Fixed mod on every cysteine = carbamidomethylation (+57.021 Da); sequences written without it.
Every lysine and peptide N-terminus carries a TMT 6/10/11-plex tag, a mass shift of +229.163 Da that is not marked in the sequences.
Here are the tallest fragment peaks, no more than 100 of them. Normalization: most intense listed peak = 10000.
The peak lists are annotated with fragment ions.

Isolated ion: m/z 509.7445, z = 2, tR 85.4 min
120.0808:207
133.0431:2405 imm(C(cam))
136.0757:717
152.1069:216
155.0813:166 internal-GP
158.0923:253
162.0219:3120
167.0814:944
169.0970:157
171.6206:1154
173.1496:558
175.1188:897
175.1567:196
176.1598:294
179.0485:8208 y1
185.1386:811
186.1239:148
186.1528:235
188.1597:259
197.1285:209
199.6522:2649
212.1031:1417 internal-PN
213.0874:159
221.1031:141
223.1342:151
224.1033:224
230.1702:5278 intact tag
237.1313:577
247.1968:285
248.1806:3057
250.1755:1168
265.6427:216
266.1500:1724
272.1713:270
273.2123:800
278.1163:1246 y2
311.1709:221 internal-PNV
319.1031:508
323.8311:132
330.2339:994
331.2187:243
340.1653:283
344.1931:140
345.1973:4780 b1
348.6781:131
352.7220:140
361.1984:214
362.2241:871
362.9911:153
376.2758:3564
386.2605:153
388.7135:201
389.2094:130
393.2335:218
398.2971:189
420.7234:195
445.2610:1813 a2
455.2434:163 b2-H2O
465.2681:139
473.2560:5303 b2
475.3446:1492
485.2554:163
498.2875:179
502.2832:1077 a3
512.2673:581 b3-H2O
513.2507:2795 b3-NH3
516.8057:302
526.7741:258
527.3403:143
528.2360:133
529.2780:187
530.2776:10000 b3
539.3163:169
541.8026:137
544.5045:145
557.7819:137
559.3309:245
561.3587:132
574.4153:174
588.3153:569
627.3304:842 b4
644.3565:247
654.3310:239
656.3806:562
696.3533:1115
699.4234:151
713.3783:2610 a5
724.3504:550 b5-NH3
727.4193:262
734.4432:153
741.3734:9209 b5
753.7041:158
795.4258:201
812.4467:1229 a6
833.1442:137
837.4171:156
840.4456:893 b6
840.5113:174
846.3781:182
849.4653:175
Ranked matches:
1. DQGPNVC (near certain)
Elemental formula: C38[13C]4H68N11[15N]O15S
Cleavages seen: 6 of 6
Protein: Periostin (POSTN, Q15063)
Residues: 38-44
Residues the ladder does not order: none

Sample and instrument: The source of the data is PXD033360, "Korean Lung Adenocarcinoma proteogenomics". The sample derives from Homo sapiens. Sample conditions: material: lung tissue; clinical group: never-smoker lung adenocarcinoma without EGFR or ALK alteration; extract: tryptic peptides, high-pH reversed-phase fraction, global proteome; fraction: 5. enzyme=trypsin. The measurements used Q Exactive as the mass spectrometer and HCD for fragmentation.